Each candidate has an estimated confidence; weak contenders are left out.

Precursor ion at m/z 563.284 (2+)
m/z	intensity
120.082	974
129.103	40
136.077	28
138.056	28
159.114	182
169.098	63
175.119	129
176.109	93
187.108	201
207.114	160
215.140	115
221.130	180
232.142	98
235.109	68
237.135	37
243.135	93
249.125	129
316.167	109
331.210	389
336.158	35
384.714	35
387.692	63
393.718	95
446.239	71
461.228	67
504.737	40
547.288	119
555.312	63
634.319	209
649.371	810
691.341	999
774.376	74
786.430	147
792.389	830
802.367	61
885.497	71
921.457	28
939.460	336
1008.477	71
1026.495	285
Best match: VSFTGSTDVGR (confidence 0.99)
Modifications: none
Chemical formula: C47H76N14O18
Calculated monoisotopic mass: 1124.5462 Da
Bonds covered: 10 of 10
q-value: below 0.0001
Measured neutral mass: 1124.553 Da
Order not fixed by the main ion series: none
Ion assignments: 691.34 y7, 120.08 Imm-F, 792.39 y8, 331.21 y3, 939.46 y9, 1026.50 y10, 634.32 y6, 187.11 b2, 159.11 a2, 221.13 internal FT-CO, 207.11 internal SF-CO, 249.13 internal FT, 175.12 y1, 547.29 y5, 316.17 b3-H2O, 232.14 y2, 774.38 y8-H2O, 446.24 y4, 1008.48 y10-H2O, 235.11 internal SF, 461.23 y9-H2O^2, 169.10 b2-H2O, 387.69 y8-H2O^2, 336.16 internal SFT, 921.46 y9-H2O

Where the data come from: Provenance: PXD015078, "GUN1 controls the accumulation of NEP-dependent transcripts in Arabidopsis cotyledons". The sample is from Arabidopsis thaliana. Experimental condition: strain: Col-0; genotype: wild type; material: seedlings (cotyledons); treatment: lincomycin; time: 6 days after sowing; extract: soluble protein fraction. Digestion of the proteins employed trypsin. Measurements were performed with Q Exactive as the instrument.